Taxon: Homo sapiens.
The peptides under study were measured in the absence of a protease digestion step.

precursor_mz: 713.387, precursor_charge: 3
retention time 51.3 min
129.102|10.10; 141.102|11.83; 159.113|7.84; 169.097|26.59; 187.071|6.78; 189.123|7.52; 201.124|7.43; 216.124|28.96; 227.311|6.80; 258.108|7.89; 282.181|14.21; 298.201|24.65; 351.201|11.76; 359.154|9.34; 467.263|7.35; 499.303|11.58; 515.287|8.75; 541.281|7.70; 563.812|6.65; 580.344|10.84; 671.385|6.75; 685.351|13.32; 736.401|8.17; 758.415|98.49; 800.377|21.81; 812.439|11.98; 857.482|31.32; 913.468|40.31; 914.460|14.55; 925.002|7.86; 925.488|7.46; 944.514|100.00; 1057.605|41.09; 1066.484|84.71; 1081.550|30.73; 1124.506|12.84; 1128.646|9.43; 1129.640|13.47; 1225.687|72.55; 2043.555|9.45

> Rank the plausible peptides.
VEKAQDEIPALSVSRPQTGL, probability 0.98

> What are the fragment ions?
141.102 int PA-CO
169.097 int PA
189.123 y2
201.124 a2
282.181 int IPA
515.287 y5
541.281 b10 2+
671.385 y6
758.415 y7
800.377 b7
812.439 b15 2+
857.482 y8
913.468 b8
925.002 b17 2+
944.514 y9
1057.605 y10
1081.550 b10
1128.646 y11
1225.687 y12